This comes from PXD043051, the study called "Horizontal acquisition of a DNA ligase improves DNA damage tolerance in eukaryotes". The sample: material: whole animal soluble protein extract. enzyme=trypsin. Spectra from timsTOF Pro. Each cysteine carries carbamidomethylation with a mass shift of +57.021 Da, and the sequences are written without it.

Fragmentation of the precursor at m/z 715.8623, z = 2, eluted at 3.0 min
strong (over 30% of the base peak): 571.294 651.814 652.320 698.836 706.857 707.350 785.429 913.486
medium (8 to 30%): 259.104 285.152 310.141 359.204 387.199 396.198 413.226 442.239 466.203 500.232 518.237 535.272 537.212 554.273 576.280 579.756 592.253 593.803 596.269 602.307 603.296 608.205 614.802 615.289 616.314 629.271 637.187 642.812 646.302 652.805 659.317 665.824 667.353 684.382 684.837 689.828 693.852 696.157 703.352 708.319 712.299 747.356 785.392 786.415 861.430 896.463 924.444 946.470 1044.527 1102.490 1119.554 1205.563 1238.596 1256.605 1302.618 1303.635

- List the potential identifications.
  KGGGSMQTISATHR
Reliability: 99%

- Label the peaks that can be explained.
  413.226: y3+
571.294: y5+
684.382: y6+
785.429: y7+
913.486: y8+
1044.527: y9+
1302.618: y13+
651.814: y13++
387.199: b5+
518.237: b6+
646.302: b7+
747.356: b8+
1119.554: b12+
1256.605: b13+
396.198: y3-NH3+
554.273: y5-NH3+
667.353: y6-NH3+
896.463: y8-NH3+
642.812: y13-H2O++
500.232: b6-H2O+
629.271: b7-NH3+
1238.596: b13-H2O+
359.204: a5+
706.857: parent-H2O++
707.350: parent-NH3++
259.104: int(GGGS)

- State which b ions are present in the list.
  b5, b6, b7, b8, b12 and b13.